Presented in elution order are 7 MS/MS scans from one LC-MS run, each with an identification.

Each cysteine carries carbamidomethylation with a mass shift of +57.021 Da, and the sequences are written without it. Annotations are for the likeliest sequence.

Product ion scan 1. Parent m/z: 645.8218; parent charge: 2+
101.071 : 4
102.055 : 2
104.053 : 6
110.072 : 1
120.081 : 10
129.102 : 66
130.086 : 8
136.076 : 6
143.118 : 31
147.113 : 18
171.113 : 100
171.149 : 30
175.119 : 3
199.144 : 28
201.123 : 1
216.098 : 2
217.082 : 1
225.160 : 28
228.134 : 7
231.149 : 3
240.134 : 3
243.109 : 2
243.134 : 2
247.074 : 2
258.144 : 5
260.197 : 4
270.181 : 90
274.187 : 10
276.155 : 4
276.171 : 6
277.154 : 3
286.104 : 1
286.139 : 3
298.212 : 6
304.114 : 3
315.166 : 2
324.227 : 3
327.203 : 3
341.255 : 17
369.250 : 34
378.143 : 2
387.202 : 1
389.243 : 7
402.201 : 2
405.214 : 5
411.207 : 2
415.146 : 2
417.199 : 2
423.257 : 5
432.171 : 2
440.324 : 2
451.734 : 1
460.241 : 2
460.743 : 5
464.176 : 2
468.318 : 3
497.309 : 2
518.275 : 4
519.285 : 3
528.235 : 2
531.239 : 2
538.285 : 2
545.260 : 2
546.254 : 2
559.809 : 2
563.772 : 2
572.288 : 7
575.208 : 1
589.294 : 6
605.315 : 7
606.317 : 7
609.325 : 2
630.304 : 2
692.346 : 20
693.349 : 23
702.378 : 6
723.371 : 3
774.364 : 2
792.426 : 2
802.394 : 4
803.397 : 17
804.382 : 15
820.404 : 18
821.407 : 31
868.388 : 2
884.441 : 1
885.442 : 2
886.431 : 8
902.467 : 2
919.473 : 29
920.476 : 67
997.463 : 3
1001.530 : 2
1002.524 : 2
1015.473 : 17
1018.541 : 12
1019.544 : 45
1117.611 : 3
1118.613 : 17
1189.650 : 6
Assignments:
* 102.055 = imm. E
* 120.081 = imm. F
* 129.102 = y(1)-18
* 130.086 = y(1)-17
* 136.076 = imm. Y
* 147.113 = y(1)
* 260.197 = y(2)
* 276.171 = b(2)
* 387.202 = b(3)-18
* 405.214 = b(3)
* 423.257 = y(3)
* 538.285 = y(4)
* 572.288 = y(9)^2
* 609.325 = y(5)
* 723.371 = y(6)
* 868.388 = b(7)
* 886.431 = y(7)
* 997.463 = y(8)-18
* 1015.473 = y(8)
Candidate: FKEYNADYLK
Chance of being right: 90%
Calculated mass: 1289.6292 Da
Share of listed intensity explained: 17%
Order not fixed by the main ion series: none
Probably mixed in: VAVVVQSSEIEK [z=2] - b(2) 171.113, b(3) 270.181, y(2) 276.155, b(4) 369.250, b(5) 468.318, y(5) 605.315, y(6) 692.346, y(7) 820.404, y(8) 919.473, y(9) 1018.541, y(10) 1117.611

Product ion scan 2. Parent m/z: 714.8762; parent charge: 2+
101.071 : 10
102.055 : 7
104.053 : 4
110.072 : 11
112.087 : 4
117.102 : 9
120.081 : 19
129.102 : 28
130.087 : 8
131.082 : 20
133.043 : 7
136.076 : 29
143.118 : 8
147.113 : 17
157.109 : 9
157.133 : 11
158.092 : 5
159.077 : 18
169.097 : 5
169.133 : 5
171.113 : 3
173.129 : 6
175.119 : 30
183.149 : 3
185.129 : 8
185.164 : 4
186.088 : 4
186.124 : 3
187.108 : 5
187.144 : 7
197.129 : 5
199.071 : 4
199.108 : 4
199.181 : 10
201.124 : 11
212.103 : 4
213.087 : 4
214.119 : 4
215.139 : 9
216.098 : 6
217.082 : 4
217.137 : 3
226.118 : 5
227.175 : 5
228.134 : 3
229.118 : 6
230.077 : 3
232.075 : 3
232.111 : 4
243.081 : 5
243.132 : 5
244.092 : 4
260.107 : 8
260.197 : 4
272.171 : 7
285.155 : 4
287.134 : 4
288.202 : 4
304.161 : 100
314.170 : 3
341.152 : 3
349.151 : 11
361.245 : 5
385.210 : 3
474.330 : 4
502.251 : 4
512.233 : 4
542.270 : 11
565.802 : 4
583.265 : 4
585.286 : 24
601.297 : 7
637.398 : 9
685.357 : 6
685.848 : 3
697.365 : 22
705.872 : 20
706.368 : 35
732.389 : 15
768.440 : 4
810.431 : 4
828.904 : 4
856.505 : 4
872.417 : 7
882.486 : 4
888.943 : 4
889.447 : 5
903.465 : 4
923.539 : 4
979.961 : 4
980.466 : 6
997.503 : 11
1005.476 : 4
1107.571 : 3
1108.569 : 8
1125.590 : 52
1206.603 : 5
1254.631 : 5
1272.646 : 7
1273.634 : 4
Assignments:
* 101.071 = imm. Q
* 102.055 = imm. E
* 112.087 = imm. R-17
* 157.109 = y(1)-18
* 158.092 = y(1)-17
* 175.119 = y(1)
* 287.134 = y(2)-17
* 304.161 = y(2)
* 601.297 = y(5)-18
* 697.365 = b(6)
* 705.872 = precursor-18^2
* 706.368 = precursor-17^2
* 732.389 = y(6)
* 923.539 = b(8)
* 1107.571 = b(10)-18
* 1108.569 = b(10)-17
* 1125.590 = b(10)
* 1254.631 = b(11)
* 1272.646 = y(11)
Candidate: RPQISDLLSDER
Chance of being right: 99%
Calculated mass: 1427.7369 Da
Share of listed intensity explained: 39%
Order not fixed by the main ion series: P2-D6, S9-D10

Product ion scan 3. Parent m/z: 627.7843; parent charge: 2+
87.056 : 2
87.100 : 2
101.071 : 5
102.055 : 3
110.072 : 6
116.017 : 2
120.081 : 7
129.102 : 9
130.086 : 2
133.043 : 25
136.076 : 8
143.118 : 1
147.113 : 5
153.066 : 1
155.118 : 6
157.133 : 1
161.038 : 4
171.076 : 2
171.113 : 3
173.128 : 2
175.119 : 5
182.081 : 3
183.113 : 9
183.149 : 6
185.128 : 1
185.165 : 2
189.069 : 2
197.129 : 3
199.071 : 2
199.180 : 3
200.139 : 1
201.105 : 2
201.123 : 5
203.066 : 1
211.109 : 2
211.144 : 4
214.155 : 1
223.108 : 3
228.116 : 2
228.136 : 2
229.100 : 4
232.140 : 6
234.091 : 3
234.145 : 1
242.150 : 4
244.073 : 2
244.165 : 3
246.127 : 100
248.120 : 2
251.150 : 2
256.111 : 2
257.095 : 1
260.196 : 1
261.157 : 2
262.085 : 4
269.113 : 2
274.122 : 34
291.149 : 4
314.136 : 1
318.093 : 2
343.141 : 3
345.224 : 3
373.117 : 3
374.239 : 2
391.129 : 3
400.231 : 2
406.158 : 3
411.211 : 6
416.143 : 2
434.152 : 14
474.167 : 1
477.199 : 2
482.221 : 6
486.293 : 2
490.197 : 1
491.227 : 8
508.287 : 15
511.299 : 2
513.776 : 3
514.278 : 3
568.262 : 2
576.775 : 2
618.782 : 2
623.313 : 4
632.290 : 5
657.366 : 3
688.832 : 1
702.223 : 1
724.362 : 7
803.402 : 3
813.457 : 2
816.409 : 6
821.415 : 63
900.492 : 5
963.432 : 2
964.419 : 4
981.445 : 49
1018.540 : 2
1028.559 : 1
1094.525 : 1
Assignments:
* 133.043 = a(1)
* 136.076 = imm. Y
* 143.118 = internal IG-28
* 171.113 = internal IG
* 175.119 = y(1)
* 232.140 = y(2)
* 246.127 = a(2)
* 256.111 = b(2)-18
* 274.122 = b(2)
* 314.136 = internal PTD
* 345.224 = y(3)
* 406.158 = a(3)
* 411.211 = y(7)^2
* 416.143 = b(3)-18
* 434.152 = b(3)
* 474.167 = internal CPTD
* 477.199 = internal PTDY
* 482.221 = y(8)-18^2
* 491.227 = y(8)^2
* 508.287 = y(4)
* 618.782 = precursor-18^2
* 623.313 = y(5)
* 724.362 = y(6)
* 803.402 = y(7)-18
* 821.415 = y(7)
* 963.432 = y(8)-18
* 964.419 = y(8)-17
* 981.445 = y(8)
* 1094.525 = y(9)
Candidate: CICPTDYIGR
Chance of being right: 99%
Calculated mass: 1253.5533 Da
Share of listed intensity explained: 65%
Order not fixed by the main ion series: none

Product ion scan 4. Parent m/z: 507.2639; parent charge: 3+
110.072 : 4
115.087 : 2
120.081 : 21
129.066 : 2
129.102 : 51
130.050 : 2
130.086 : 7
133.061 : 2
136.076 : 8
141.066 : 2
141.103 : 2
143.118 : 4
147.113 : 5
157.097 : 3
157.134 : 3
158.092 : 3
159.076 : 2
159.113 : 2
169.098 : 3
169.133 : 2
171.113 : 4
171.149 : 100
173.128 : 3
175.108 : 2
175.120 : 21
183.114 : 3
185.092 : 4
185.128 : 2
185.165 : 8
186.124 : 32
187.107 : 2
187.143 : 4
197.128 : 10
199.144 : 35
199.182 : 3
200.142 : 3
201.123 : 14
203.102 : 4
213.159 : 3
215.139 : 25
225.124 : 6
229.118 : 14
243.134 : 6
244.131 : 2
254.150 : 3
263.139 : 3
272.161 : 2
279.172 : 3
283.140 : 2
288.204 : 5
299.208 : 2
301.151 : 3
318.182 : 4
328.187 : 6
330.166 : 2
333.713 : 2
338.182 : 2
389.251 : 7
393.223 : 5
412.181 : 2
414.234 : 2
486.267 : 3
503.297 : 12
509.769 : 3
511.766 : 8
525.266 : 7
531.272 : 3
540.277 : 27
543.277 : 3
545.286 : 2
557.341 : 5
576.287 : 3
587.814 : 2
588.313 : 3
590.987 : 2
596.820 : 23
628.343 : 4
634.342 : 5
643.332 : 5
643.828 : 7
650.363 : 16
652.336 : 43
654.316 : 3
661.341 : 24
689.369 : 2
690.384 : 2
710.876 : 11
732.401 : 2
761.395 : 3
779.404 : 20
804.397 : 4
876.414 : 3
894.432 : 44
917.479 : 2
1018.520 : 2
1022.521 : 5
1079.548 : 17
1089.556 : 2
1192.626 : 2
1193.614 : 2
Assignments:
* 110.072 = imm. H
* 136.076 = imm. Y
* 158.092 = y(1)-17
* 175.108 = a(2)
* 175.120 = y(1)
* 185.092 = b(2)-18
* 203.102 = b(2)
* 338.182 = y(2)
* 509.769 = y(8)^2
* 545.286 = y(9)^2
* 576.287 = y(4)
* 689.369 = y(5)
* 804.397 = y(6)
* 917.479 = y(7)
* 1018.520 = y(8)
* 1089.556 = y(9)
Candidate: TTEVATLDITHYR
Chance of being right: 90%
Calculated mass: 1518.7678 Da
Share of listed intensity explained: 8%
Order not fixed by the main ion series: E3-V4, T10-H11
Probably mixed in: VVELGKDEFNTLR [z=3] - b(2) 199.144, y(2) 288.204, b(3) 328.187, y(3) 389.251, y(5) 650.363, y(6) 779.404, y(7) 894.432, y(8) 1022.521, y(9) 1079.548, y(10) 1192.626

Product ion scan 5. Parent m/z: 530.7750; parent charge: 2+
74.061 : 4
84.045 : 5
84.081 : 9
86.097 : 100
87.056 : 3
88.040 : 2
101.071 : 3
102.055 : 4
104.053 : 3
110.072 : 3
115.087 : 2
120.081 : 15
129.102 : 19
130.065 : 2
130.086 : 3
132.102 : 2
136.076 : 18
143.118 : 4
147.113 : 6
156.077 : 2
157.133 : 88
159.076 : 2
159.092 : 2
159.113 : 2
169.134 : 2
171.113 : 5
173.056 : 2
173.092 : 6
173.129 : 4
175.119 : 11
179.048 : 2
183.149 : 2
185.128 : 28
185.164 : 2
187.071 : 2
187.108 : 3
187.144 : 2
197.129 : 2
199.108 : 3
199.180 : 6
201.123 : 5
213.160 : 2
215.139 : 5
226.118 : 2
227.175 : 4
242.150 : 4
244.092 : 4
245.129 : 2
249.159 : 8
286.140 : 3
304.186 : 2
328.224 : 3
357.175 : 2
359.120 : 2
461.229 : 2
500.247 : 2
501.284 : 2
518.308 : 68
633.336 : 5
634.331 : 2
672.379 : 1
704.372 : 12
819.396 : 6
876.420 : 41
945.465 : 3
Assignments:
* 86.097 = imm. L/I
* 88.040 = imm. D
* 120.081 = imm. F
* 143.118 = internal LG-28
* 157.133 = a(2)
* 159.076 = internal DA-28
* 171.113 = internal LG
* 173.056 = internal GD
* 175.119 = y(1)
* 185.128 = b(2)
* 187.071 = internal DA
* 242.150 = b(3)
* 244.092 = internal GDA
* 245.129 = internal PF
* 286.140 = internal LGD
* 357.175 = b(4)
* 359.120 = internal GDAD
* 501.284 = y(4)-17
* 518.308 = y(4)
* 633.336 = y(5)
* 704.372 = y(6)
* 819.396 = y(7)
* 876.420 = y(8)
Candidate: ALGDADPFVR
Chance of being right: 99%
Calculated mass: 1059.5349 Da
Share of listed intensity explained: 71%
Order not fixed by the main ion series: A1-L2, P7-V9

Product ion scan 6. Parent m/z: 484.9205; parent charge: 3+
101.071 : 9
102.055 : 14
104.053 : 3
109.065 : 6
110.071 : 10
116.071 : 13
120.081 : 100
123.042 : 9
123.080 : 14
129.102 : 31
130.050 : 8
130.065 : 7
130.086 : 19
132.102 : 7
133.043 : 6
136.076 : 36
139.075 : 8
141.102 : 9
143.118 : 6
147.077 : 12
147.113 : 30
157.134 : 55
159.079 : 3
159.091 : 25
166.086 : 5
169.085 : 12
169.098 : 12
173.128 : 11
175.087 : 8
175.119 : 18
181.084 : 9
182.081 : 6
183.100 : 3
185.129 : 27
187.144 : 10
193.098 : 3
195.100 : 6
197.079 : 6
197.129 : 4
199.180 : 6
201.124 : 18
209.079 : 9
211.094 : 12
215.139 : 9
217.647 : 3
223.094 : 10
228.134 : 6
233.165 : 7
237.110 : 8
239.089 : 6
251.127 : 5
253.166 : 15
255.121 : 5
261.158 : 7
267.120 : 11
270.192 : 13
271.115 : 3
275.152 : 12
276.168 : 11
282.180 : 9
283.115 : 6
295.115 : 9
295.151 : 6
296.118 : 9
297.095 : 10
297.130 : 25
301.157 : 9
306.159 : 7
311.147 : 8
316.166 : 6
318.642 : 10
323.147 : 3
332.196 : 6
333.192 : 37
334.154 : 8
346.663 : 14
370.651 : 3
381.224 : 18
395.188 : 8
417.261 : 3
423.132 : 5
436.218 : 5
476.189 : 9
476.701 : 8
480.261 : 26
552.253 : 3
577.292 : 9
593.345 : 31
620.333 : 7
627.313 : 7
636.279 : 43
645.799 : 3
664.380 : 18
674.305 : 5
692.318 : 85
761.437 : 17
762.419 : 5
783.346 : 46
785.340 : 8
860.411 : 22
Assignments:
* 120.081 = imm. F
* 129.102 = y(1)-18
* 130.086 = y(1)-17
* 133.043 = imm. C(cam)
* 147.113 = y(1)
* 159.091 = imm. W
* 253.166 = b(2)-17
* 270.192 = b(2)
* 282.180 = internal PAI
* 316.166 = y(2)-17
* 332.196 = internal AIF
* 333.192 = y(2)
* 346.663 = b(5)^2
* 381.224 = y(6)^2
* 395.188 = b(6)^2
* 417.261 = b(3)
* 423.132 = internal FCD
* 480.261 = y(3)
* 577.292 = b(4)
* 593.345 = y(4)
* 664.380 = y(5)
* 674.305 = b(5)-18
* 692.318 = b(5)
* 761.437 = y(6)
* 860.411 = b(7)
Candidate: IRFCDPAIFWK
Chance of being right: 99%
Calculated mass: 1451.7384 Da
Share of listed intensity explained: 42%
Order not fixed by the main ion series: I1-R2

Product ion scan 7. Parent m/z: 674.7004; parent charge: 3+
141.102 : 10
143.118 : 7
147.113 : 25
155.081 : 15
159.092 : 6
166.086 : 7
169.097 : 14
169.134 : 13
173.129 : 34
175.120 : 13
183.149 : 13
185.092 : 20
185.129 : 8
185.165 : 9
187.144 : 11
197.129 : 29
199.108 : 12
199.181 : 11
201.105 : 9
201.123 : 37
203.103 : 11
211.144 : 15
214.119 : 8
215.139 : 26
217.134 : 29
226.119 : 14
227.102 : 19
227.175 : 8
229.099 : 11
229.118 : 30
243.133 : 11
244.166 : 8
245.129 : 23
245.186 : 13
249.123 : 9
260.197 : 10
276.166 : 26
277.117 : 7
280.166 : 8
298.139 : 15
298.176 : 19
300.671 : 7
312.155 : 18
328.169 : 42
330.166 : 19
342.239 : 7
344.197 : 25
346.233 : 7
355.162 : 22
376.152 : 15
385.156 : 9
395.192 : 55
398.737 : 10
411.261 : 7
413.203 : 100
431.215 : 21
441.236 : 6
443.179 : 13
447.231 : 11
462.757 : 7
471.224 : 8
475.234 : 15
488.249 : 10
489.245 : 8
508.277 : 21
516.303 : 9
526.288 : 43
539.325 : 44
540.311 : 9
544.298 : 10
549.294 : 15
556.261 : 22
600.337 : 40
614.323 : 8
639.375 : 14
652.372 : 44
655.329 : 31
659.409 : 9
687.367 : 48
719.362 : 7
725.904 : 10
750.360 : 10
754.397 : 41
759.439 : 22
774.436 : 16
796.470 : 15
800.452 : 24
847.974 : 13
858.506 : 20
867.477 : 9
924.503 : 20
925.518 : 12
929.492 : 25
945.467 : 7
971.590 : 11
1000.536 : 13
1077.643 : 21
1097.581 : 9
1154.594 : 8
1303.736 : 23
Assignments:
* 147.113 = y(1)
* 201.105 = a(2)
* 229.099 = b(2)
* 244.166 = y(5)^2
* 260.197 = y(2)
* 298.139 = internal EPA
* 328.169 = b(3)
* 342.239 = y(3)-17
* 344.197 = internal PVF
* 395.192 = internal PEPA
* 398.737 = y(8)^2
* 471.224 = internal PFPE
* 475.234 = b(4)
* 508.277 = internal PEPAI
* 539.325 = y(11)^2
* 652.372 = y(13)^2
* 659.409 = y(7)
* 719.362 = b(6)
* 725.904 = y(14)^2
* 774.436 = y(15)^2
* 796.470 = y(8)
* 847.974 = y(16)^2
* 929.492 = b(18)-18^2
* 945.467 = b(8)
* 1077.643 = y(11)
* 1303.736 = y(13)
Candidate: MPVFPFPEPAIHATGAVLK
Chance of being right: 99%
Calculated mass: 2021.0808 Da
Share of listed intensity explained: 28%
Order not fixed by the main ion series: M1-P2, P7-E8, P9-I11, A13-T14, G15-V17

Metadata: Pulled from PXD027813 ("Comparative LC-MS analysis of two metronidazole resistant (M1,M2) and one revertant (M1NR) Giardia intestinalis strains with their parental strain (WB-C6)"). The sample was prepared from Giardia lamblia ATCC 50803. Proteomic comparison of two UV-mutagenesis-derived, in vitro selected metronidazole-resistant Giardia intestinalis lines (M1, M2) and a spontaneous sensitive revertant (M1NR) with their parental line WB-C6, to find changes underlying metronidazole resistance. Four replicates per line were grown without metronidazole; M1 was also grown with 20 µM metronidazole. Experimental condition: material: trophozoite cells; medium: TYI-S-33; strain: WB-C6; genotype: parental, metronidazole sensitive. The digestion used trypsin. Run on Q Exactive Plus, fragmented with HCD.